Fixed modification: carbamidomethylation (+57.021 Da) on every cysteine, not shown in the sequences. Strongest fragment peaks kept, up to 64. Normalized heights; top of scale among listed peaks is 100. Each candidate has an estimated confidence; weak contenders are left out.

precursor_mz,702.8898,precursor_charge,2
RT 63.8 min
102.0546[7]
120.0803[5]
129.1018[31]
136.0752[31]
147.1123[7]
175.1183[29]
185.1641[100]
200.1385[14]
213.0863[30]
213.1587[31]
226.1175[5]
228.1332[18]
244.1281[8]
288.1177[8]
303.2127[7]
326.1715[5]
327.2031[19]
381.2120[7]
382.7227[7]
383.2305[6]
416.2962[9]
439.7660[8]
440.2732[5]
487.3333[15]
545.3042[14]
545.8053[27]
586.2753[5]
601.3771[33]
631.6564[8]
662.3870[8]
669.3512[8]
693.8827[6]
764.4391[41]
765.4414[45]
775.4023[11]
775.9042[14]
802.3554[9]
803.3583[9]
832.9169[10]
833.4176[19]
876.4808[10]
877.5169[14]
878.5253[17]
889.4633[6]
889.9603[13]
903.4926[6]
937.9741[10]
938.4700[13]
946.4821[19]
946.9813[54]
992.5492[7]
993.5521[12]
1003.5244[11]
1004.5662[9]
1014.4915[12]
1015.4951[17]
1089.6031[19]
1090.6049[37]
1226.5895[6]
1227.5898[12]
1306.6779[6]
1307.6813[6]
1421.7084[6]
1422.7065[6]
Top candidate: GETLKDVPAISFK
Match confidence: probable
Modifications: none; Calculated mass: 1403.7660 Da; Error: -0.7 ppm; Cleavages seen: 6 of 12; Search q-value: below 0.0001; Neutral mass: 1403.765 Da; Order not shown by the fragments: G1-T3, D6-V7, P8-I10, S11-F12
What each peak is: 147.1123 = y1+, 381.2120 = y3+, 662.3870 = y6+, 876.4808 = y8+, 1004.5662 = y9+, 288.1177 = b3+, 129.1018 = y1-H2O+, 693.8827 = p-H2O++, 102.0546 = imm(E), 120.0803 = imm(F)
Probable second peptide in the scan: VINLDKDSEPDIYNAIKR (3+, m/z 701.71): 175.1183 = y1+, 213.1587 = b2+, 303.2127 = y2+, 327.2031 = b3+, 416.2962 = y3+, 487.3333 = y4+, 601.3771 = y5+, 764.4391 = y6+, 877.5169 = y7+, 992.5492 = y8+, 1089.6031 = y9+, 1226.5895 = b11+

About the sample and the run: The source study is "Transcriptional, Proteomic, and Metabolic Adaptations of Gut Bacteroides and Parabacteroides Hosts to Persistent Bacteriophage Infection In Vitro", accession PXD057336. Peptides were produced with trypsin as the protease. The measurements used Orbitrap Exploris 480 as the mass spectrometer and HCD for fragmentation.